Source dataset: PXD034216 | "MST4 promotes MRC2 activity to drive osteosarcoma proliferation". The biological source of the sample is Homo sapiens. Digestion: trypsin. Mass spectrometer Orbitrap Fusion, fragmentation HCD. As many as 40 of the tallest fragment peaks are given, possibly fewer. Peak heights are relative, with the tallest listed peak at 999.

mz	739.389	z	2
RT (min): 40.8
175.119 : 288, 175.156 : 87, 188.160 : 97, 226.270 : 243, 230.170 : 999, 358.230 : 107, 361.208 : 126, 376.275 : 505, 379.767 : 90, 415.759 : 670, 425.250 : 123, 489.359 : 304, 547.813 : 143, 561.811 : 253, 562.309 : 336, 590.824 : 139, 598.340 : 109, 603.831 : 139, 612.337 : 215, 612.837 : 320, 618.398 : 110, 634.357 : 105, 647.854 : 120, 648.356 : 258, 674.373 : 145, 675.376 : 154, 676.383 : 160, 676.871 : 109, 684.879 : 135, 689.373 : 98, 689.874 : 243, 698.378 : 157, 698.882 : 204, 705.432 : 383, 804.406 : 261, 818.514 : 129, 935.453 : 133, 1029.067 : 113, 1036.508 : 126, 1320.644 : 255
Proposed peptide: (tmt)-MNSLEMTPAVR [secure, 99%]
Modified residues: a TMT 6/10/11-plex tag on the N-terminus
Bonds covered: 6 of 10
Taxon: Homo sapiens
Precursor neutral mass: 1476.763 Da
Peaks accounted for: 175.119 y1, 674.373 y6, 361.208 b1, 675.376 b4, 804.406 b5, 935.453 b6, 1036.508 b7, 425.250 y4-NH3, 230.170 cleaved tag